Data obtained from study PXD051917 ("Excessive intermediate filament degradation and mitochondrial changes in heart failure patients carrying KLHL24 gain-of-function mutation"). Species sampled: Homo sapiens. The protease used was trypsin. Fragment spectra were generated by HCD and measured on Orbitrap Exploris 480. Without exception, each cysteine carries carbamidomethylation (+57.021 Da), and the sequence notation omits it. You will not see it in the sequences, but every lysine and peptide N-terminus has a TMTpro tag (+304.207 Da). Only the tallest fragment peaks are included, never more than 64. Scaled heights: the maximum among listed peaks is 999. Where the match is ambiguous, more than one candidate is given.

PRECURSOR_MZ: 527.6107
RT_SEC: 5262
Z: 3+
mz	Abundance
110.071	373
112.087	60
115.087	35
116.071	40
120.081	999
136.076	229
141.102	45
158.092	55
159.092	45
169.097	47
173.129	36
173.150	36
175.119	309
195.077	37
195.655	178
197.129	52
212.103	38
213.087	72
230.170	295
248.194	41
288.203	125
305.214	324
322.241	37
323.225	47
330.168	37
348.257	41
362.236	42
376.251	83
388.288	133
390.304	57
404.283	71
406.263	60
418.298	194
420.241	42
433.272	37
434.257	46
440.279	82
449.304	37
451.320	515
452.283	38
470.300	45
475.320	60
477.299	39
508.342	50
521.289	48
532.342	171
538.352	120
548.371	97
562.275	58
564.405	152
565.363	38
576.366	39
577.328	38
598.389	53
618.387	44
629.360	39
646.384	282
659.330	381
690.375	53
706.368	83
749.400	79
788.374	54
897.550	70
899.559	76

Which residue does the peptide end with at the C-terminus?
R, that is, arginine.

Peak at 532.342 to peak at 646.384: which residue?
The gap amounts to 114.042; the matching residue is asparagine (N) at residue mass 114.043.

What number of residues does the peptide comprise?
10 amino acid residues.

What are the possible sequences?
INNFEPNCLR (confidence 99%)

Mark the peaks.
175.119: y1+; 288.203: y2+; 562.275: y4+; 659.330: y5+; 330.168: y5++; 788.374: y6+; 418.298: b1+; 532.342: b2+; 646.384: b3+; 158.092: y1-NH3+; 629.360: b3-NH3+; 390.304: a1+; 618.387: a3+; 112.087: immonium R-NH3; 120.081: immonium F; 305.214: intact tag